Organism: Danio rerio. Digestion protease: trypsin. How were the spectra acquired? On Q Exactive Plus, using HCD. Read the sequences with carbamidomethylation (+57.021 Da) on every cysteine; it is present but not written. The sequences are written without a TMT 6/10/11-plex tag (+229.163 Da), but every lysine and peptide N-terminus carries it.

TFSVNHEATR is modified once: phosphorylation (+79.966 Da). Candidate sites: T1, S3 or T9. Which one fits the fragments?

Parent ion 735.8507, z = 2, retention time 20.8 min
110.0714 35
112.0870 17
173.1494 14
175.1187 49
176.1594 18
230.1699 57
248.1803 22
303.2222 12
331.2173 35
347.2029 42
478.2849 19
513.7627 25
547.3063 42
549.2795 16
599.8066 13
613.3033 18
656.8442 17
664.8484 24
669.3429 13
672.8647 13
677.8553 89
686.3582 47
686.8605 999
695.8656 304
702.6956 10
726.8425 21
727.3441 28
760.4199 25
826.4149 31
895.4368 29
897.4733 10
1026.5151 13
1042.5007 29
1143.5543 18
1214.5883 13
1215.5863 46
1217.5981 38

It sits on S3: TFS(+79.97)VNHEATR. The fragment evidence, b1 at 331.2173 and b2 at 478.2849, agrees with S3 but not with T1. With the modification on S3 there is a fit to y3 at 347.2029, y5 at 613.3033 and y7 at 826.4149; with it on T9 there is not.

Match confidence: 0.99
Fragment annotation:
110.0714 → imm H
112.0870 → imm R-NH3
175.1187 → y1
230.1699 → tag ion
303.2222 → a1
331.2173 → b1
347.2029 → y3
478.2849 → b2
513.7627 → b7-H3PO4^2
547.3063 → b3-H3PO4
549.2795 → b8-H3PO4^2
599.8066 → b9-H3PO4^2
613.3033 → y5
686.8605 → p-H3PO4^2
726.8425 → p-H2O^2
727.3441 → y6
760.4199 → b5-H3PO4
826.4149 → y7
895.4368 → y8-H3PO4
897.4733 → b6-H3PO4
1026.5151 → b7-H3PO4
1042.5007 → y9-H3PO4